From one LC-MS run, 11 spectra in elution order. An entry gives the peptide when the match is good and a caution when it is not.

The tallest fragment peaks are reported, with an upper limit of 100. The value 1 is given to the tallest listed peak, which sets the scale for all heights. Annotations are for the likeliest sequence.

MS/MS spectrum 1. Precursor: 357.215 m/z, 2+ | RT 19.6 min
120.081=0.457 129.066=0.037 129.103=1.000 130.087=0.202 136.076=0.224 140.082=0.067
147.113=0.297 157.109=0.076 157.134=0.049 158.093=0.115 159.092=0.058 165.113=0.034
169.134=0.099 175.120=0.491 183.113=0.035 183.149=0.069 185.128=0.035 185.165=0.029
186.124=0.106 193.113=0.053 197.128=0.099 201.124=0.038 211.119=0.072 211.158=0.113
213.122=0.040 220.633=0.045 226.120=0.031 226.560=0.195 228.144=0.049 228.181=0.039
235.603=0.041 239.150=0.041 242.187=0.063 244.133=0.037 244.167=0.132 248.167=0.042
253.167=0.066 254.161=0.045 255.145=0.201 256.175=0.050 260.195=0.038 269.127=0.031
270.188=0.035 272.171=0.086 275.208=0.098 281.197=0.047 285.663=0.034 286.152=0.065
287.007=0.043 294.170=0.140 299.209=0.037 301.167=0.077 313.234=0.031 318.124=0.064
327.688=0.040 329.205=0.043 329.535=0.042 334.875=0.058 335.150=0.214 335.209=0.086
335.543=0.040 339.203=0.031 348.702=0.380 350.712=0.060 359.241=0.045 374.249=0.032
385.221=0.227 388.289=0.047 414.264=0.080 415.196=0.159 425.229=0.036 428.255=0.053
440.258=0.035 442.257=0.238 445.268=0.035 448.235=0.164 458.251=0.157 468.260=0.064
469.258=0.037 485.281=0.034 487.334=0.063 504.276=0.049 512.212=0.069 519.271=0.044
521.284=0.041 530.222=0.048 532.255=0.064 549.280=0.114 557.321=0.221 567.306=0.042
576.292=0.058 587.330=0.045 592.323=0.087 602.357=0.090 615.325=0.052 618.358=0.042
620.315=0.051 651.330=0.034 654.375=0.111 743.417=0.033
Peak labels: no assignments
Candidate peptides: no reliable match
Precursor neutral mass: 712.415 Da
Several fragments fit a peptide of similar m/z: ARYTGALC(+57.02)R/3 at m/z 356.52, with y1 175.12, b2 228.14, y2 335.15, y3 448.24, y4 519.27, b5 549.28, y5 576.29, b6 620.32

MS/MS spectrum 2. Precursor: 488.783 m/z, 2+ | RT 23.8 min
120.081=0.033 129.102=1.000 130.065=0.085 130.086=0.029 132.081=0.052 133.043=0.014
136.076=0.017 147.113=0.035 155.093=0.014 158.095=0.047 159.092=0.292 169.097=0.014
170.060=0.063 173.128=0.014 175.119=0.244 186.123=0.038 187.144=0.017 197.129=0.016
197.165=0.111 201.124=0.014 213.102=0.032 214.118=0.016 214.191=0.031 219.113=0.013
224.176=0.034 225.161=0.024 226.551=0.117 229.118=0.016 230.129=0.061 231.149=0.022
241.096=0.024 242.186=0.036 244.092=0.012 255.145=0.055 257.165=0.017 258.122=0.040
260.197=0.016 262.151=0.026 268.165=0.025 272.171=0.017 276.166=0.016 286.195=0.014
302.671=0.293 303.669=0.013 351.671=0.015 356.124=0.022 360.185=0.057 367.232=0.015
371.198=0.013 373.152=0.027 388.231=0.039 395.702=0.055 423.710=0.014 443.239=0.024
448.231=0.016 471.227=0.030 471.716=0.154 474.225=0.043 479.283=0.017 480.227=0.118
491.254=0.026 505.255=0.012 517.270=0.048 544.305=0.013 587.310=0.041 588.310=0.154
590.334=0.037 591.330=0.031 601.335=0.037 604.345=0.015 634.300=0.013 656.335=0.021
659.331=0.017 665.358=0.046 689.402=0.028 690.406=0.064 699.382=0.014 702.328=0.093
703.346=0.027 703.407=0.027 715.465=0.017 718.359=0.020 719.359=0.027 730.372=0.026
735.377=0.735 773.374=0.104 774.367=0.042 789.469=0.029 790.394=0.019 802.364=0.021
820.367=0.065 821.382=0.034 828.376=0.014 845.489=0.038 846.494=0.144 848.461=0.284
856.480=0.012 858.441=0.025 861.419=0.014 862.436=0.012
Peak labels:
175.12 y1
588.31 y5
735.38 y6
848.46 y7
242.19 b2
158.10 y1-NH3
471.23 y4-H2O
224.18 b2-H2O
225.16 b2-NH3
214.19 a2
120.08 imm F
Candidate peptides:
#1 KIFVANER: 65%
#2 anything else: 35%
Precursor neutral mass: 975.551 Da
Another precursor seems to contribute: WADIC(+57.02)RR/2 at m/z 488.74, with b2 258.12, b3 373.15, y5 719.36, y6 790.39, b6 802.36

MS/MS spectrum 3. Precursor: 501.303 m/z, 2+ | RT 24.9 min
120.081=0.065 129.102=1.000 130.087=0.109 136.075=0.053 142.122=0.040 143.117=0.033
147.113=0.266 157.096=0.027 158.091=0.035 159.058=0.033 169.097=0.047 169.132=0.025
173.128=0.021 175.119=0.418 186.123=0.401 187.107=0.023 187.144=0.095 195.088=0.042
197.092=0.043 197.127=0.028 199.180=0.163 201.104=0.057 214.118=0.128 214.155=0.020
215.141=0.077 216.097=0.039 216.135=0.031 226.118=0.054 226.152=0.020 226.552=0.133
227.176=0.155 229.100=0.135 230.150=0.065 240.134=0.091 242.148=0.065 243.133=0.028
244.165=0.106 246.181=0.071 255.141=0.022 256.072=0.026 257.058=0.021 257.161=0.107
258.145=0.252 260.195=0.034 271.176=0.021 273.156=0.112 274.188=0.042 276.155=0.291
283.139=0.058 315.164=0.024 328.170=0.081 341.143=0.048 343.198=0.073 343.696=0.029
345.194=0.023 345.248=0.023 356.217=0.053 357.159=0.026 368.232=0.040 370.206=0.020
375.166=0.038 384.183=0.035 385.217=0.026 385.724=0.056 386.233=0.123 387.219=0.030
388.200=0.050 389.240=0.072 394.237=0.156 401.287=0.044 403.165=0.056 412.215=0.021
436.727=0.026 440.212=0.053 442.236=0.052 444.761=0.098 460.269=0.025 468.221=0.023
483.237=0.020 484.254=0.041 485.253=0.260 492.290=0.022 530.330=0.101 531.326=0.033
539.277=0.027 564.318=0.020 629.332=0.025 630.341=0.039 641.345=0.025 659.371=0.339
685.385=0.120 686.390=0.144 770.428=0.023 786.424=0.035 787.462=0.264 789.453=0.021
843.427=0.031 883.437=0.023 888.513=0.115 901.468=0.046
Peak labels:
175.12 y1
401.29 y3
530.33 y4
659.37 y5
787.46 y6
394.24 y6++
888.51 y7
444.76 y7++
215.14 b2
158.09 y1-NH3
271.18 y2-NH3
385.72 y6-NH3++
197.13 b2-H2O
187.14 a2
356.22 int ELI
Candidate peptides:
#1 LTKEELIR: 95%
Modifications: none | Chemical formula: C44H80N12O14 | Species: Fervidobacterium pennivorans | Precursor neutral mass: 1000.591 Da

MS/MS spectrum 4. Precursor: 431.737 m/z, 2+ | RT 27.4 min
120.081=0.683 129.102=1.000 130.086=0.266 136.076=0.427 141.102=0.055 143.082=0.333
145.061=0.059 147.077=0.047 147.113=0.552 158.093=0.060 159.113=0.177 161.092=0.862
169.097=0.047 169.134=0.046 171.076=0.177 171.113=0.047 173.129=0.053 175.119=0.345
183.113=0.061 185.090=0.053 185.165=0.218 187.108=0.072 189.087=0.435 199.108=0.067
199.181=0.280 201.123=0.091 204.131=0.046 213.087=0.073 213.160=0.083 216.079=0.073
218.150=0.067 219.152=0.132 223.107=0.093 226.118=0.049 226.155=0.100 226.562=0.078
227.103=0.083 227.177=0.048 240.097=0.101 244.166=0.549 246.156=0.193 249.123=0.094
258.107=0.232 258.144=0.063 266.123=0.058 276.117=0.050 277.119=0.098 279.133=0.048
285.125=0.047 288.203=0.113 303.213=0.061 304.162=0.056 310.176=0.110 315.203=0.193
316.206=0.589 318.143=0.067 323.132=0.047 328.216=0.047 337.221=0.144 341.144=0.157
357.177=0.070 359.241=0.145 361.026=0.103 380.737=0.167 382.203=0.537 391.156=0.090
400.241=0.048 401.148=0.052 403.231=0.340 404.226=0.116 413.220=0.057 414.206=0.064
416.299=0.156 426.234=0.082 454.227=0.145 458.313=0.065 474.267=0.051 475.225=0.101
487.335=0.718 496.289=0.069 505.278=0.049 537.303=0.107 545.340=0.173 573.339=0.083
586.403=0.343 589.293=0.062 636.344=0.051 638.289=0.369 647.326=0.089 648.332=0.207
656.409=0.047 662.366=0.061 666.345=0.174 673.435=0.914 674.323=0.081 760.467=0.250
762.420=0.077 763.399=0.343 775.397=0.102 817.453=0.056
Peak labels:
147.11 y1
310.18 y2
537.30 y4
666.35 y5
763.40 y6
382.20 y6++
129.10 y1-H2O
130.09 y1-NH3
648.33 y5-H2O
169.13 a2
136.08 imm Y
Candidate peptides:
#1 VPENLYK: 75%
#2 anything else: 25%
Precursor neutral mass: 861.459 Da

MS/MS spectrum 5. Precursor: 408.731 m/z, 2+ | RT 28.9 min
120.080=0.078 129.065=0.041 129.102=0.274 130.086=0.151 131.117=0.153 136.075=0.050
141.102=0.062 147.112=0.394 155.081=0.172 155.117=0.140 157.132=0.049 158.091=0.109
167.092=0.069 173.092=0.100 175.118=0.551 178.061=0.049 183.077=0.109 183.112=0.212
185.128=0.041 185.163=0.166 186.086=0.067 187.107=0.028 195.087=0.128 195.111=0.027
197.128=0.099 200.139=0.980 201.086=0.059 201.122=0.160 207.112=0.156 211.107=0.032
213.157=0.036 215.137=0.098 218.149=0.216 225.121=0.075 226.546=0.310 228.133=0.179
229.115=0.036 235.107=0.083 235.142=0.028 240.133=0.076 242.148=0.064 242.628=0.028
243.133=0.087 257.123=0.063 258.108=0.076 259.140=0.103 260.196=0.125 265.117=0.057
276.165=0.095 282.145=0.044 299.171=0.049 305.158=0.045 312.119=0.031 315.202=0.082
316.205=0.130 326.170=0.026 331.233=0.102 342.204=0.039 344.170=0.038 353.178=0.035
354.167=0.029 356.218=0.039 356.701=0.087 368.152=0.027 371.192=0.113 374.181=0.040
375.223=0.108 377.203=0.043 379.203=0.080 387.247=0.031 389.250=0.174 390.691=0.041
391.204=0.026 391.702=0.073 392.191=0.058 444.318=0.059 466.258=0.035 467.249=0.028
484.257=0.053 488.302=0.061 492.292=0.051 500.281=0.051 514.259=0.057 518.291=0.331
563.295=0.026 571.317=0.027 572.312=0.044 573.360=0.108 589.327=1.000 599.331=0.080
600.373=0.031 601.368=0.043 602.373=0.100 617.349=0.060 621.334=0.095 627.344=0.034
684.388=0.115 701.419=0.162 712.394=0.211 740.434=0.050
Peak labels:
175.12 y1
276.17 y2
389.25 y3
518.29 y4
589.33 y5
228.13 b2
299.17 b3
158.09 y1-NH3
259.14 y2-NH3
500.28 y4-H2O
571.32 y5-H2O
211.11 b2-NH3
282.15 b3-NH3
200.14 a2
Candidate peptides:
#1 NLAEITR: 85%
#2 anything else: 15%
Modifications: none | Chemical formula: C34H61N11O12 | Species: Fervidobacterium pennivorans | Precursor neutral mass: 815.447 Da
Another precursor seems to contribute: IQEIIAK/2 at m/z 407.75, with y1 147.11, y2 218.15, b2 242.15, y3 331.23, b3 371.19, y4 444.32, y5 573.36, y6 701.42

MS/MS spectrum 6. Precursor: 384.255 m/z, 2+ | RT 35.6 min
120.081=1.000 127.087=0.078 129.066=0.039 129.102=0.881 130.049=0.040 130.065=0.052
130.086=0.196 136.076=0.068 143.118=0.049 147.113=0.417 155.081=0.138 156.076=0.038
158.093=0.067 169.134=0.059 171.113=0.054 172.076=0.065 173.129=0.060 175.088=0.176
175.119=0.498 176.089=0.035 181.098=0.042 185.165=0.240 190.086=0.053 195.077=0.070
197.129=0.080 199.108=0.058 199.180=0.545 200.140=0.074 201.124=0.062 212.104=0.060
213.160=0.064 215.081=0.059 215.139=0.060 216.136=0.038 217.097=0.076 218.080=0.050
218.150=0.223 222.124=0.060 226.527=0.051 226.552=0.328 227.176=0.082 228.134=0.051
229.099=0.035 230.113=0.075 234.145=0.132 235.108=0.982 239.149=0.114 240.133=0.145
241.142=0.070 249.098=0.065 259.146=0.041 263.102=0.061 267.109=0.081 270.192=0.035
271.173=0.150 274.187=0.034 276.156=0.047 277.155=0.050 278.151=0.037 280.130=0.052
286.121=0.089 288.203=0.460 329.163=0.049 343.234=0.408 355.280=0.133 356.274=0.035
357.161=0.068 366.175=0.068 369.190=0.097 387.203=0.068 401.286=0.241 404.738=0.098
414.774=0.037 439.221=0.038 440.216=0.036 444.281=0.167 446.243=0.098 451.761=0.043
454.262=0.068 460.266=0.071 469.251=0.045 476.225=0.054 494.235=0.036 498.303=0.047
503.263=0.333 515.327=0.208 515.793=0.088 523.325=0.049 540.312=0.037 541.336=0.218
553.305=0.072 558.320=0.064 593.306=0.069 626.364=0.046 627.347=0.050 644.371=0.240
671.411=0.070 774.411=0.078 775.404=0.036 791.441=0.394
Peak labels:
147.11 y1
343.23 y3
444.28 y4
541.34 y5
271.17 y5++
227.18 b2
129.10 y1-H2O
130.09 y1-NH3
523.33 y5-H2O
199.18 a2
Candidate peptides:
#1 LLPTPVK: 50%
#2 anything else: 50%
Precursor neutral mass: 766.495 Da

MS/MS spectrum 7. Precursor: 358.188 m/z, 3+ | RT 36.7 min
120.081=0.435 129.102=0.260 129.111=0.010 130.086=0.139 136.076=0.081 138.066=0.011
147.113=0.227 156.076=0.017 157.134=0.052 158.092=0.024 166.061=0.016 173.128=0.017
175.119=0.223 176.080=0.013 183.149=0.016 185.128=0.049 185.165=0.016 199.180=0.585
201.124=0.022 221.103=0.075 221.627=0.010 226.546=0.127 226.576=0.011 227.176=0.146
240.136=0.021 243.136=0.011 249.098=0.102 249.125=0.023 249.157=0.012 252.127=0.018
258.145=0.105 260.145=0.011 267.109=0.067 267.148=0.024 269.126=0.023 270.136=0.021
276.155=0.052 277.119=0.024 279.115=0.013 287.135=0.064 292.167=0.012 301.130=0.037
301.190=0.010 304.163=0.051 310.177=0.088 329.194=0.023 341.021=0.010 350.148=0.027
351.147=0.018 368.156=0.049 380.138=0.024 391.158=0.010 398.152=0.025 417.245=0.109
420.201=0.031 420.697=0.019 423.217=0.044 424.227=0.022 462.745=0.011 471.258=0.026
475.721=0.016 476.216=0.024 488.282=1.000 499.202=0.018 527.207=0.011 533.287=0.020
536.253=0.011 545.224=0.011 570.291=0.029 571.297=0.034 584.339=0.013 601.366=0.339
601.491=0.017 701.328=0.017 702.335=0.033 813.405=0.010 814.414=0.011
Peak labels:
147.11 y1
310.18 y2
813.41 y6
471.26 y7++
260.15 b2
536.25 b4
129.10 y1-H2O
130.09 y1-NH3
292.17 y2-H2O
462.75 y7-NH3++
120.08 imm F
136.08 imm Y
Candidate peptides:
#1 MKFENIYK: 65%
#2 anything else: 35%
Precursor neutral mass: 1071.542 Da

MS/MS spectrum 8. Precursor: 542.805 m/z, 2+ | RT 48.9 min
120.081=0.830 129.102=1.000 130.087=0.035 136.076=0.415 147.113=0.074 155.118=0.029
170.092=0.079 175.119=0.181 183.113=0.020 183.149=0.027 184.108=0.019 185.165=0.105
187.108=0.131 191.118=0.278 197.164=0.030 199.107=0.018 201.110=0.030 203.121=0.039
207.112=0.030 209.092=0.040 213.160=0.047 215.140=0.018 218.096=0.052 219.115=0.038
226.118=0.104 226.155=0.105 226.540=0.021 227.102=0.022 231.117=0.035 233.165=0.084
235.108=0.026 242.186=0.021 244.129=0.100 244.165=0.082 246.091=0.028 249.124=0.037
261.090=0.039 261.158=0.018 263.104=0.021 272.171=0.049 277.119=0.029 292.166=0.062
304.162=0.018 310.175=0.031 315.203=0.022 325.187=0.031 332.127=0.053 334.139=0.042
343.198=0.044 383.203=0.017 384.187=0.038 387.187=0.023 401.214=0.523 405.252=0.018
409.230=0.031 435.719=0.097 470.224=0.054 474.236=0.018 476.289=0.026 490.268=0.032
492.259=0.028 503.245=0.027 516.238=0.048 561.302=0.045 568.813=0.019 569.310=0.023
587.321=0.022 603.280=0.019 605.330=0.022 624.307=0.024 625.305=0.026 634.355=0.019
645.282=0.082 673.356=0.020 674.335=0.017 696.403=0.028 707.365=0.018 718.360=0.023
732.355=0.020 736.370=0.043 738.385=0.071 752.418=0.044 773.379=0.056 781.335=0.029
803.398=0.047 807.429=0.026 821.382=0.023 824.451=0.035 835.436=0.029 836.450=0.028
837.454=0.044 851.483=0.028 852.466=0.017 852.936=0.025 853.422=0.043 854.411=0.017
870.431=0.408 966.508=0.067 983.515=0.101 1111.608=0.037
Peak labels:
147.11 y1
310.18 y2
696.40 y6
824.45 y7
261.16 b2
490.27 b4
561.30 b5
129.10 y1-H2O
130.09 y1-NH3
292.17 y2-H2O
405.25 y3-H2O
807.43 y7-NH3
233.17 a2
325.19 int LQT-H2O
343.20 int LQT
120.08 imm F
136.08 imm Y
Candidate peptides:
#1 FLQTATIYK: 65%
#2 anything else: 35%
Precursor neutral mass: 1083.595 Da

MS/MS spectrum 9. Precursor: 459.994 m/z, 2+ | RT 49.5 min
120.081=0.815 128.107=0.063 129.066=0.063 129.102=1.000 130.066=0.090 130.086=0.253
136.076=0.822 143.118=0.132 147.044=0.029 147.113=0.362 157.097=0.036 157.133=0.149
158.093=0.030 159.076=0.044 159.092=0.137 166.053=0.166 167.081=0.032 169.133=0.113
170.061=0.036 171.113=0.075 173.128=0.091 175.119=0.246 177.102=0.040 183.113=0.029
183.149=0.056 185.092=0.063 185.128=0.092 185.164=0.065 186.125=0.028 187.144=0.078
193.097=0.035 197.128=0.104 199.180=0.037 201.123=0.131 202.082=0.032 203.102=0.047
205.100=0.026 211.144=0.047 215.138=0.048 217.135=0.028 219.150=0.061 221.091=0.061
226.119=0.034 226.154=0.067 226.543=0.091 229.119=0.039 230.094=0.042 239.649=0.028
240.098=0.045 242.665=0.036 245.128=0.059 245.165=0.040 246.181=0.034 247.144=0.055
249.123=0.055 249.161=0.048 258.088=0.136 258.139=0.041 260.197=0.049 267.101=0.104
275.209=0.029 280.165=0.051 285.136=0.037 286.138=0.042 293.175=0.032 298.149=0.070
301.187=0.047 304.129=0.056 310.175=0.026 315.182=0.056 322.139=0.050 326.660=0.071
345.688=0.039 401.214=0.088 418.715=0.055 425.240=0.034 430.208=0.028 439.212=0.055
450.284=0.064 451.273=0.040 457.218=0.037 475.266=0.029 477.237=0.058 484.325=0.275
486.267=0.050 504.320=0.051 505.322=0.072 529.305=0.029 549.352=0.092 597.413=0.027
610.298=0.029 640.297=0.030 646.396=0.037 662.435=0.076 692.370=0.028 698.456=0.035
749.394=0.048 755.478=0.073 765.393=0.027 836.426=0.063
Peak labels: no assignments
Candidate peptides: unidentified
Precursor neutral mass: 917.973 Da

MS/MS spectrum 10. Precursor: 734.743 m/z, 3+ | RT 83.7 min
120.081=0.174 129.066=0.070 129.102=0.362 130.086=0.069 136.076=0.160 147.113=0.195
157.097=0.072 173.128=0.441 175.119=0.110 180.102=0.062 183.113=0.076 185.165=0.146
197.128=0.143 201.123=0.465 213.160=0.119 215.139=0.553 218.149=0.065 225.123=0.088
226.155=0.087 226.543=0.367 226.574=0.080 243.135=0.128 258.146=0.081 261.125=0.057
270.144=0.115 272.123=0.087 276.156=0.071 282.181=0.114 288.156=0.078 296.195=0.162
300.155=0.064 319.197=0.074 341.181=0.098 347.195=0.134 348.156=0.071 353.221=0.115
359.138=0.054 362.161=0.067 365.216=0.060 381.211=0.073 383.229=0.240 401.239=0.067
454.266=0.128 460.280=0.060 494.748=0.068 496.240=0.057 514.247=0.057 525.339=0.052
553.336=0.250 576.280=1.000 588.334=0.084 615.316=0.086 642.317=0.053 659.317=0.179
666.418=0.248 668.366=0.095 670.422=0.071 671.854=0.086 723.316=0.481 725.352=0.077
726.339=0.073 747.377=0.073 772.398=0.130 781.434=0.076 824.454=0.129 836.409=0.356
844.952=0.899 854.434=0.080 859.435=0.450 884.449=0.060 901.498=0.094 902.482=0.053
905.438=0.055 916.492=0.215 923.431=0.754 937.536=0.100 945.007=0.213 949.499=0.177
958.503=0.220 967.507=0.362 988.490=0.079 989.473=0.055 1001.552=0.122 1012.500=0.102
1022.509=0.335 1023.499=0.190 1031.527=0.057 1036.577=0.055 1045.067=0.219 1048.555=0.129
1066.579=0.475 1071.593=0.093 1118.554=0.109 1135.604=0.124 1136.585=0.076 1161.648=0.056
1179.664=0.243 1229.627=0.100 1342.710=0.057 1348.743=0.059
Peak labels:
147.11 y1
276.16 y2
347.20 y3
460.28 y4
588.33 y5
844.95 y15++
901.50 y16++
945.01 y17++
1001.55 y18++
1045.07 y19++
201.12 b2
401.24 b4
129.10 y1-H2O
130.09 y1-NH3
258.15 y2-H2O
183.11 b2-H2O
296.20 b3-H2O
383.23 b4-H2O
173.13 a2
270.14 int SLS-H2O
288.16 int SLS
120.08 imm F
Candidate peptides:
#1 ISLSIPSTRVDAFNIQLAEK: 99%
Modifications: none | Chemical formula: C98H164N26O31 | Species: Fervidobacterium pennivorans | Precursor neutral mass: 2201.207 Da
Another precursor seems to contribute: EIGVDPKDIVLVSIM(+15.99)PC(+57.02)TAK/3 at m/z 734.39, with y2 218.15, b2 243.14, b3 300.16, y3 319.20, b5 514.25, y5 576.28, y6 723.32, y8 923.43, b9 967.51, b10 1066.58, b11 1179.66

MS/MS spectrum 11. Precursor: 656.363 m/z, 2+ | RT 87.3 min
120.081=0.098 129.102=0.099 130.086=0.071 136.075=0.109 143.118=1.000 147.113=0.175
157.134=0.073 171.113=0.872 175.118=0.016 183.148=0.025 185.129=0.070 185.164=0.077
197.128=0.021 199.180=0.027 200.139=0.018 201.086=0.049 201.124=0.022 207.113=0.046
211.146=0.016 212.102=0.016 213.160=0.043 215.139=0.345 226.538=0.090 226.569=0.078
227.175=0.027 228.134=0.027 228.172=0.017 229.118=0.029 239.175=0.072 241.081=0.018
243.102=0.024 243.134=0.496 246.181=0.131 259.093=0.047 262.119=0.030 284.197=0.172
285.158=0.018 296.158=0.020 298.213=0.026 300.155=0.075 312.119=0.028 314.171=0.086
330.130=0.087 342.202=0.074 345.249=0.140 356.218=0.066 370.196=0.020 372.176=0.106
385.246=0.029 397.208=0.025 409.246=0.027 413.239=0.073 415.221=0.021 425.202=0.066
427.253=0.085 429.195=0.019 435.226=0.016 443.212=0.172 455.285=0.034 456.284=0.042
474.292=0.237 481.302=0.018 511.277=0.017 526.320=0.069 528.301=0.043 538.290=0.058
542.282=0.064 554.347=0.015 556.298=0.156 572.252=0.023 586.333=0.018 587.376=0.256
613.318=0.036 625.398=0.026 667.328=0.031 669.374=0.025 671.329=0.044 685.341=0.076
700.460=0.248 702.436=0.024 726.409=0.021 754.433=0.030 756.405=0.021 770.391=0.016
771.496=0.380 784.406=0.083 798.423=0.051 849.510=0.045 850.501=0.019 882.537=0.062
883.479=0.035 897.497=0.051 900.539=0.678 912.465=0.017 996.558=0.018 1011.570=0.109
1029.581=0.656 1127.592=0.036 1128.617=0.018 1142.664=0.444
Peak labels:
147.11 y1
246.18 y2
702.44 y6
849.51 y7
1127.59 y9
185.13 b2
300.16 b3
129.10 y1-H2O
130.09 y1-NH3
228.17 y2-H2O
157.13 a2
120.08 imm F
136.08 imm Y
Candidate peptides:
#1 LADYFTLEIVK: 75%
#2 anything else: 25%
Precursor neutral mass: 1310.711 Da
Another precursor seems to contribute: AVLEEALIEVVK/2 at m/z 656.89, with b2 171.11, b3 284.20, y3 345.25, b4 413.24, y4 474.29, b5 542.28, y5 587.38, b6 613.32, y6 700.46, y7 771.50, y8 900.54, y9 1029.58, y10 1142.66

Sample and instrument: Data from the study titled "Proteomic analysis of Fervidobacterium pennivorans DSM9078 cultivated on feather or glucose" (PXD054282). Biological source: Fervidobacterium pennivorans DSM 9078. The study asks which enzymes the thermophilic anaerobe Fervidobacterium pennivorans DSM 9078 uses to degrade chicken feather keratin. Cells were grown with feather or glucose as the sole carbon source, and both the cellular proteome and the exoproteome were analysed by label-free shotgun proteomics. Conditions of this sample: strain: DSM 9078; genome: CP003260. Digestion: trypsin. These spectra were measured on Orbitrap Exploris 480.